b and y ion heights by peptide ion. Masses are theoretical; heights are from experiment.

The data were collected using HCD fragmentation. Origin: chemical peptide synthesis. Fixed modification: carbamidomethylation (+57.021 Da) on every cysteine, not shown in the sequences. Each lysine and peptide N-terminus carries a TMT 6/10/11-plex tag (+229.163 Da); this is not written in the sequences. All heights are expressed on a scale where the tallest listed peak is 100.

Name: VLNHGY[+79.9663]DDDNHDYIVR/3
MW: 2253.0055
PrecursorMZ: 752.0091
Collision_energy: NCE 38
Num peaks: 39
175.119 84 y1
274.187 32 y2
329.239 35 b1
347.216 34 b4²⁺
375.727 50 b5²⁺
387.271 27 y3
401.714 21 y6²⁺
442.323 32 b2
458.735 8 y7²⁺
497.241 22 b6²⁺
516.249 7 y8²⁺
550.335 85 y4
554.755 19 b7²⁺
556.366 100 b3
573.762 8 y9²⁺
612.268 17 b8²⁺
631.276 5 y10²⁺
665.362 49 y5
669.782 17 b9²⁺
693.424 21 b4
726.803 10 b10²⁺
750.446 8 b5
781.301 9 y12²⁺
795.333 7 b11²⁺
802.421 21 y6
849.831 5 y13²⁺
852.846 13 b12²⁺
916.464 22 y7
934.378 3 b13²⁺
993.476 3 b6
1031.490 14 y8
1040.454 4 b15²⁺
1108.503 5 b7
1146.517 9 y9
1223.530 4 b8
1261.544 11 y10
1338.557 6 b9
1452.599 3 b10
1561.595 4 y12

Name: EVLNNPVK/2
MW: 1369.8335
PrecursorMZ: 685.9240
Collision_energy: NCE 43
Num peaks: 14
359.213 100 b1
376.276 51 y1
457.287 3 y6²⁺
458.281 47 b2
475.344 6 y2
571.365 19 b3
572.397 37 y3
685.408 18 b4
686.440 14 y4
799.451 12 b5
800.483 8 y5
896.504 2 b6
913.567 2 y6
995.572 1 b7

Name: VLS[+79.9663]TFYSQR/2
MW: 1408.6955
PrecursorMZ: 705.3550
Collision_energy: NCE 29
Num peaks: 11
175.119 65 y1
303.178 18 y2
329.239 100 b1
390.210 44 y3
442.323 49 b2
553.273 41 y4
700.341 21 y5
801.389 61 y6
857.437 10 b5
968.387 8 y7
1020.500 11 b6

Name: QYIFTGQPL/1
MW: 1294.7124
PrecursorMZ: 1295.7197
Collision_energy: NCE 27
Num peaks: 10
229.155 2 y2
358.229 8 b1
521.292 15 b2
634.376 31 b3
662.351 1 y6
781.445 26 b4
882.492 23 b5
939.514 16 b6
1067.572 100 b7
1164.625 1 b8

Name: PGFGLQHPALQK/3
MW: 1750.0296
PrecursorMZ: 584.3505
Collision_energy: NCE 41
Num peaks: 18
252.671 1 y2²⁺
309.213 2 y3²⁺
327.223 1 b1
376.276 81 y1
384.244 17 b2
393.258 7 y5²⁺
483.772 10 b7²⁺
504.334 72 y2
531.313 26 b3
567.817 2 b9²⁺
588.334 100 b4
617.418 60 y3
684.404 1 y10²⁺
688.456 50 y4
701.418 77 b5
785.508 72 y5
829.477 93 b6
966.536 7 b7

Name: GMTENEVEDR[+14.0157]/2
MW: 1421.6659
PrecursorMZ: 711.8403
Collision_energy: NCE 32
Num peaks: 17
189.135 100 y1
287.192 11 b1
304.162 53 y2
418.232 11 b2
433.204 3 y3
519.280 6 b3
532.273 12 y4
648.322 11 b4
661.315 2 y5
762.365 7 b5
775.358 6 y6
891.408 16 b6
904.401 2 y7
990.476 5 b7
1005.448 5 y8
1119.519 7 b8
1234.546 7 b9

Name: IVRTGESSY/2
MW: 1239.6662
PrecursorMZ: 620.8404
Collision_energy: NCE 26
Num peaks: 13
182.081 65 y1
269.113 59 y2
343.254 43 b1
350.239 15 b4²⁺
356.145 67 y3
442.323 16 b2
443.271 100 b6²⁺
486.787 33 b7²⁺
530.303 76 b8²⁺
799.358 28 y7
885.536 16 b6
898.427 80 y8
1059.600 12 b8

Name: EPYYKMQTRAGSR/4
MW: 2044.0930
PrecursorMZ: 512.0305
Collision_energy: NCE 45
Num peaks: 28
175.119 42 y1
259.144 1 y7³⁺
262.151 4 y2
273.659 2 y5²⁺
319.172 15 y3
324.183 4 y6²⁺
359.213 100 b1
388.212 1 y7²⁺
390.210 39 y4
453.732 5 y8²⁺
456.266 31 b2
476.264 2 y10³⁺
530.619 3 y11³⁺
552.638 2 b9³⁺
562.970 39 y12³⁺
570.329 42 b5²⁺
595.324 1 b11³⁺
619.329 48 b3
624.334 9 b12³⁺
635.849 9 b6²⁺
647.358 1 y6
699.878 2 b7²⁺
713.893 2 y10²⁺
775.417 1 y7
782.392 9 b4
795.425 2 y11²⁺
843.951 3 y12²⁺
906.457 2 y8